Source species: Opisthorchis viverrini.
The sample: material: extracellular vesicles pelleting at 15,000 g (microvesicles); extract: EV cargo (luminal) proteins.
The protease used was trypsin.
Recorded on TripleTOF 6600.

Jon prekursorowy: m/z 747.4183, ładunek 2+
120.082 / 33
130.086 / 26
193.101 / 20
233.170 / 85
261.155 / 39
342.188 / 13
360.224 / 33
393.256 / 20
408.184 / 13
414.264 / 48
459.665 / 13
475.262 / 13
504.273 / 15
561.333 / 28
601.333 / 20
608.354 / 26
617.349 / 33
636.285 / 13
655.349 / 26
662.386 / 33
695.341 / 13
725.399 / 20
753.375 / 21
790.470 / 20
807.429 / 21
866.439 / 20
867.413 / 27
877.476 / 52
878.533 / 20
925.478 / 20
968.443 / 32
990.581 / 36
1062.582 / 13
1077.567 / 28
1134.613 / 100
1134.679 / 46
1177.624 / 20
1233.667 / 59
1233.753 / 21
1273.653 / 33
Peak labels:
414.264 → y4
561.333 → y5 +F
662.386 → y6 +T
877.476 → y8 +SQ
990.581 → y9 +L
1077.567 → y10 +S
1134.613 → y11 +G
1233.667 → y12 +V
617.349 → y12 2+
261.155 → b2 +FI
360.224 → b3 +V
504.273 → b5 +GS
1177.624 → b11
130.086 → y1-NH3
1062.582 → b10-H2O
120.082 → immonium F
Call: FIVGSLSQTFPGLK (confident, 99%)
Modifications: none
Chemical formula: C71H112N16O19
Precursor mass error: -4.6 ppm
Share of listed intensity explained: 51%
Bonds covered: 9 of 13
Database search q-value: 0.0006
Protein match: 3'(2'),5'-bisphosphate nucleotidase 1 (T265_01540, A0A074ZZ05)
Measured neutral mass: 1492.822 Da
Order not fixed by the main ion series: F1-I2, S7-Q8, G12-K14